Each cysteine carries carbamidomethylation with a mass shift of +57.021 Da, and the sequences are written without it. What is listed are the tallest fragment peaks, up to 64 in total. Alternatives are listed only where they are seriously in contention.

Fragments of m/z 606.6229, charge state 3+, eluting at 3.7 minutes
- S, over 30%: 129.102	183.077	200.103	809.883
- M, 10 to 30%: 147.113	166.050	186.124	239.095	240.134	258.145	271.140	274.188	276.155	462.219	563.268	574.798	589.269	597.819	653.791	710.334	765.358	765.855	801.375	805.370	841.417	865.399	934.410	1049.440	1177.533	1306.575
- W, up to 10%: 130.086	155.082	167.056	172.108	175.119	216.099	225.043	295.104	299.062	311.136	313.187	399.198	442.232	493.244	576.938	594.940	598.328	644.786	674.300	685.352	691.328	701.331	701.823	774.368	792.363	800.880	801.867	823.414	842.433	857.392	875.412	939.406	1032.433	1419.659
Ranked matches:
- AQAQLEKDENQTGEEK: 99%
Elemental formula: C73H120N22O32 | Calculated mass: 1816.8439 Da | Mass error: +1.6 ppm | Bonds covered: 13 of 15 | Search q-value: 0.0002 | Measured neutral mass: 1816.847 Da | Order not shown by the fragments: A1-Q2, G13-E14
Peak identities: y1 147.113; y2 276.155; y4 462.219; y5 563.268; y6 691.328; y7 805.370; y8 934.410; y9 1049.440; y10 1177.533; y10(2+) 589.269; y11 1306.575; y11(2+) 653.791; y12 1419.659; y12(2+) 710.334; y13(2+) 774.368; y14(2+) 809.883; b2 200.103; b3 271.140; b4 399.198; y1-H2O 129.102; y1-NH3 130.086; y2-H2O 258.145; y6-NH3 674.300; y11-H2O(2+) 644.786; y12-H2O(2+) 701.331; y12-NH3(2+) 701.823; y13-H2O(2+) 765.358; y13-NH3(2+) 765.855; y14-H2O(2+) 800.880; y14-NH3(2+) 801.375; y15-NH3(2+) 865.399; b2-NH3 183.077; a2 172.108; internal AQL 313.187; internal AQLE 442.232

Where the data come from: Protease used: trypsin. Peptides were fragmented with HCD.